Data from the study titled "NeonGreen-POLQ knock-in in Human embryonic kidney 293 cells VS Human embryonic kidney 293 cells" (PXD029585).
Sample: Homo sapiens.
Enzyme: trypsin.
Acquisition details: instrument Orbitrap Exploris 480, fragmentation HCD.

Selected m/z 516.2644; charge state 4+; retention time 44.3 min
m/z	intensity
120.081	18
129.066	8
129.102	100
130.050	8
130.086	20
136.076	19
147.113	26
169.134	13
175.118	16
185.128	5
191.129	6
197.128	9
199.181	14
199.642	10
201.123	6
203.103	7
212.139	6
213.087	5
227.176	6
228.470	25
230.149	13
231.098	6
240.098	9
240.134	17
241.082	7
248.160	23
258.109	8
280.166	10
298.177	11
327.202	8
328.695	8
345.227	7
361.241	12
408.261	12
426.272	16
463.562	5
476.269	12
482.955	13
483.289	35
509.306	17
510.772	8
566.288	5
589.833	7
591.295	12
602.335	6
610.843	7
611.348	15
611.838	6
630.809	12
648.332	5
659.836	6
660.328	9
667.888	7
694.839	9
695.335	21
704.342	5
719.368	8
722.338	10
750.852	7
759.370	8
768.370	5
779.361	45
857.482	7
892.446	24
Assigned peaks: 129.102: y(1)-H2O, 130.086: y(1)-NH3, 147.113: y(1), 212.139: b(2)-H2O, 230.149: b(2), 248.160: y(2), 280.166: int. TPV-H2O, 298.177: int. TPV, 327.202: b(3), 361.241: y(3), 408.261: b(4)-H2O, 426.272: b(4), 476.269: y(4), 509.306: b(5)-H2O, 510.772: y(9)²⁺, 566.288: y(10)-H2O²⁺, 591.295: y(5), 630.809: y(11)-H2O²⁺, 694.839: y(12)-H2O²⁺, 695.335: y(12)-NH3²⁺, 704.342: y(6)-H2O, 722.338: y(6), 759.370: y(13)-H2O²⁺, 768.370: y(13)²⁺, 779.361: y(7), 892.446: y(8)
Potential peptides:
  KTPVTEQEEKLGMDDLTK - 0.99
Modified residues: none
Molecular formula: C87H148N22O33S
Calculated mass: 2061.0300 Da
Matched intensity: 54%
Cleavages seen: 13 of 17
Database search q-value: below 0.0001
Species: Homo sapiens
Observed mass: 2061.028 Da